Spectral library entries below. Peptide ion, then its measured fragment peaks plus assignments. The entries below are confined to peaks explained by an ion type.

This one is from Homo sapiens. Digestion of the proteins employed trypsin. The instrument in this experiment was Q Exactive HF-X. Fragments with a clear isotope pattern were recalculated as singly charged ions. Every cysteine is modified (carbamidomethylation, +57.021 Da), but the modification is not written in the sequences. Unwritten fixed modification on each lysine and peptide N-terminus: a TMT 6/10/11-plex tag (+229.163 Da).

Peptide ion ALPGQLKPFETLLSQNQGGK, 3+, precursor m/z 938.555
120.081 4 immonium F
230.170 50 cleaved tag
273.212 8 a(1)
283.141 3 int(PGQ)
301.207 38 b(1)
376.276 9 y(1)
386.297 12 a(2)
414.292 45 b(2)
433.298 7 y(2)
490.319 19 y(3)
601.350 4 y(4)-NH3
618.378 8 y(4)
696.425 6 b(5)
732.415 15 y(5)
753.484 16 int(PGQLK)
809.508 5 b(6)
843.454 3 y(6)-NH3
860.481 7 y(6)
947.513 25 y(7)
1060.597 12 y(8)
1138.774 12 a(7)
1166.769 43 b(7)
1274.730 7 y(10)
1382.896 4 a(9)
1410.890 5 b(9)
1511.935 4 a(10)
1539.934 16 b(10)
1640.982 19 b(11)
1647.894 21 y(13)
1726.072 5 a(12)
1754.067 21 b(12)
1867.151 14 b(13)
1954.183 5 b(14)
2005.156 5 y(14)
2196.286 4 b(16)
2383.354 8 y(18)-NH3
2400.369 31 y(18)
2513.451 4 y(19)
2813.654 100 prec
Posterior probability: 99%